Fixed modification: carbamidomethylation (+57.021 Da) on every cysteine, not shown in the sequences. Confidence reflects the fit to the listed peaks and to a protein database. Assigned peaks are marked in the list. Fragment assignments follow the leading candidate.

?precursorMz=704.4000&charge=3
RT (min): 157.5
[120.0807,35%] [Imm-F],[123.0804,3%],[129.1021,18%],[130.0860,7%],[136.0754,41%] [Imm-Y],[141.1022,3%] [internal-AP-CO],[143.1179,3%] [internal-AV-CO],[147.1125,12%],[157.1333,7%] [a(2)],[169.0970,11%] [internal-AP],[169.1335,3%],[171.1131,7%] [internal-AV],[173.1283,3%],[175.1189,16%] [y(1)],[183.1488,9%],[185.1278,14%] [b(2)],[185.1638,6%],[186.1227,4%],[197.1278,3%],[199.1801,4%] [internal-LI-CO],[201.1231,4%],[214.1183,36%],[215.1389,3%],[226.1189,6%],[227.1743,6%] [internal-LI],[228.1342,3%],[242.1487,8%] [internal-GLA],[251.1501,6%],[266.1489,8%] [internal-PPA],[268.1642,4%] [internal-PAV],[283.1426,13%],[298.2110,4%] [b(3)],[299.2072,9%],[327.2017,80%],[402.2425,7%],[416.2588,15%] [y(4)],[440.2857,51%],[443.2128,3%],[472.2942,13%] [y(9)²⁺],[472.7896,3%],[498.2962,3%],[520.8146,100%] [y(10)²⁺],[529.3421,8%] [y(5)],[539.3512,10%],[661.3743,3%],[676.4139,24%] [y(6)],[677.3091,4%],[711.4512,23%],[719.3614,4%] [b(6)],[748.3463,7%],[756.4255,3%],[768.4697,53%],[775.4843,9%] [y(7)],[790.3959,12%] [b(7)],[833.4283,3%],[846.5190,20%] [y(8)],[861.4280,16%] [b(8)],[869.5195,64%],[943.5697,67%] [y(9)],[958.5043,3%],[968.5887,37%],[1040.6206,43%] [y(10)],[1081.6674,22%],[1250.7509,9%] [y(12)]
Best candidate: ALIEQ[Deamidated]YAAPLPPAVFLGLAR
Confidence: secure, 99%
Chemical formula: C101H159N23O26 | Mass error: -2.1 ppm | Explained intensity: 49% | Bonds covered: 13 of 19 | Observed mass: 2110.178 Da | Residues the ladder does not order: A1-L2, E4-Y6, P9-L10, G17-A19

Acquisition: Organism of origin: Homo sapiens. Acquired with HCD fragmentation.